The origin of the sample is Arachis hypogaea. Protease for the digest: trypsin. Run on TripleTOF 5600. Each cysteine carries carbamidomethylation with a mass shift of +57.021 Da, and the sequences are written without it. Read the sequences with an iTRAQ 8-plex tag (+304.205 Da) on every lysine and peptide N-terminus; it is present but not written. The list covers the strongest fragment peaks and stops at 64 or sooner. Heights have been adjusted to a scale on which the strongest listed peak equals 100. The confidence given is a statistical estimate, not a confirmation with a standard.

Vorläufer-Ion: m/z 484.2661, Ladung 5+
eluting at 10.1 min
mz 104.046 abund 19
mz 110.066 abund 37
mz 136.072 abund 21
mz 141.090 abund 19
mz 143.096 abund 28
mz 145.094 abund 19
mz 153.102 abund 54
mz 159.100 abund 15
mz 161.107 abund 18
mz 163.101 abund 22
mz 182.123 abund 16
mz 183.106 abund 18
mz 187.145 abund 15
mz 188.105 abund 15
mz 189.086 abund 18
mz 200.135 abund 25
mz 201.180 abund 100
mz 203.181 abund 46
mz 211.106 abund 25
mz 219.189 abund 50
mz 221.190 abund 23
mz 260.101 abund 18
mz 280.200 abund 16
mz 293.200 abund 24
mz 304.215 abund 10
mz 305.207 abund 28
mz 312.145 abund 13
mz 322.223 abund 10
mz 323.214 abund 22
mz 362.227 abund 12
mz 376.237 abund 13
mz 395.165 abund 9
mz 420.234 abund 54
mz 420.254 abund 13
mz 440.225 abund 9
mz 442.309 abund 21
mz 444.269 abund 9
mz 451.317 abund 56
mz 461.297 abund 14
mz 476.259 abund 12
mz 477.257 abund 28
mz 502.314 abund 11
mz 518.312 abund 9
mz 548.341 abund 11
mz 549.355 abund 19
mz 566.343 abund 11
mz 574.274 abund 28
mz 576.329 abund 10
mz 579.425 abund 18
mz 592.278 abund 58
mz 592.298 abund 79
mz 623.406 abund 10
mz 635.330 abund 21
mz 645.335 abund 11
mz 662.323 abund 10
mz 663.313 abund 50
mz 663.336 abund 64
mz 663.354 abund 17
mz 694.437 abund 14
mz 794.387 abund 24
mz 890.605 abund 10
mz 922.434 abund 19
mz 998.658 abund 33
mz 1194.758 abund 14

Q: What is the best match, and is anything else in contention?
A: DGDAMQVDSPVDKK (99%)

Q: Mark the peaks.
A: 420.234: b1; 442.309: y2++; 451.317: y1; 477.257: b2; 549.355: y4++; 574.274: b3-H2O; 592.298: b3; 635.330: a4; 663.336: b4; 922.434: b6; 998.658: y3; 1194.758: y5